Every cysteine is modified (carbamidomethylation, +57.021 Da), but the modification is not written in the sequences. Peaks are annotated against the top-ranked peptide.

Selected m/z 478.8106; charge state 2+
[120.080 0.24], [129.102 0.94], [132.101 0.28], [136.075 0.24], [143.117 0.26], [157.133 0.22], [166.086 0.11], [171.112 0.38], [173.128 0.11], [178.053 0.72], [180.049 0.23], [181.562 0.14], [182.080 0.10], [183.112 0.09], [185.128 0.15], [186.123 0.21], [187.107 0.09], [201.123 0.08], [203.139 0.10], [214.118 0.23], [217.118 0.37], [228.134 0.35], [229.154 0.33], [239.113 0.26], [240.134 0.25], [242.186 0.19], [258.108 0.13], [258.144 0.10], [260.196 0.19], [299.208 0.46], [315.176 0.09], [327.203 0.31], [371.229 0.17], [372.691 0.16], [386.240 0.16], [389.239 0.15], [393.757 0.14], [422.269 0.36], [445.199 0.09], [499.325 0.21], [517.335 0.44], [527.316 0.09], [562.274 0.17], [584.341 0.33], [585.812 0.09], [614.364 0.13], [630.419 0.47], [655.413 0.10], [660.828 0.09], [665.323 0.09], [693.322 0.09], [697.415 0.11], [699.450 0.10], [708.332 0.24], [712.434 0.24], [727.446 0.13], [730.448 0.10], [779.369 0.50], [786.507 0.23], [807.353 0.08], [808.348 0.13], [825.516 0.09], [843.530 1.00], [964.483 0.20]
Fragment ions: 132.101 y1 | 260.196 y2 | 389.239 y3 | 517.335 y4 | 630.419 y5 | 786.507 y7 | 393.757 y7²⁺ | 843.530 y8 | 422.269 y8²⁺ | 171.112 b2 | 228.134 b3 | 327.203 b4 | 825.516 b8 | 242.186 y2-H2O | 371.229 y3-H2O | 499.325 y4-H2O | 143.117 a2 | 299.208 a4 | 214.118 GGV internal | 386.240 KEK internal
Best match: LGGVIKEKL
Confidence in the match: very high, 99%
Mods: none | Calculated mass: 955.6066 Da | Error: +0.0 ppm | Cleavages seen: 8 of 8 | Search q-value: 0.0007 | Protein: Nucleolar protein 58 (NOP58, Q9Y2X3) | Organism: Homo sapiens | Observed mass: 955.607 Da | Termini: one end was not made by the enzyme

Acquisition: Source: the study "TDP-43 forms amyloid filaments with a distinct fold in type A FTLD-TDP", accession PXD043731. Sample from Homo sapiens. Digest: chymotrypsin. Which instrument and fragmentation? Orbitrap Eclipse and HCD.